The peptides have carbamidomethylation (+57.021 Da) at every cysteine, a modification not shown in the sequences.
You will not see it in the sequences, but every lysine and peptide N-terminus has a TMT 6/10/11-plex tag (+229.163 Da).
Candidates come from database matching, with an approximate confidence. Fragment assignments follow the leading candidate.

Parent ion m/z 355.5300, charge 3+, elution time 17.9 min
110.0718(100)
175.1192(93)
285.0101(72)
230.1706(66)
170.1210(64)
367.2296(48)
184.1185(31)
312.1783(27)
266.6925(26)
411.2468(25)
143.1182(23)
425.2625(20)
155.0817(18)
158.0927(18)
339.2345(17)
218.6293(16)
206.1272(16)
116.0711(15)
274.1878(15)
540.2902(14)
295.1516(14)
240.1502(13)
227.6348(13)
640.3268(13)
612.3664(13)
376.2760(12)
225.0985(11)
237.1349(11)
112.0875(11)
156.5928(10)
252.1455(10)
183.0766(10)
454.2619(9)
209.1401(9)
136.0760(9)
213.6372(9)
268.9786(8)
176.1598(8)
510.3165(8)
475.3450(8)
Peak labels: immonium H 110.07, immonium R-17 112.09, y_2^2 156.59, y_1-17 158.09, y_1 175.12, b_1^2 184.12, b_2-18^2 218.63, b_2^2 227.63, cleaved tag 230.17, y_2-17 295.15, y_2 312.18, a_1 339.23, b_1 367.23, y_3 425.26, b_2 454.26, y_4 540.29, b_4 640.33
Peptide candidates:
  HSADLHR | 90%
Mods: only the fixed ones | Calculated mass: 1063.5726 Da | Intensity explained: 56% | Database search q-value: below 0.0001 | Source protein: Oxidoreductase NAD-binding domain-containing protein 1 (Oxnad1, Q8VE38) | Position in protein: 189-195 | Protein's organism: Mus musculus | Observed mass: 1063.568 Da | Residues whose order the peaks leave open: none

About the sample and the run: This sample is of Mus musculus origin. Sample conditions: material: skeletal muscle. Peptides were generated by digestion with trypsin. The measurements were made on Q Exactive HF.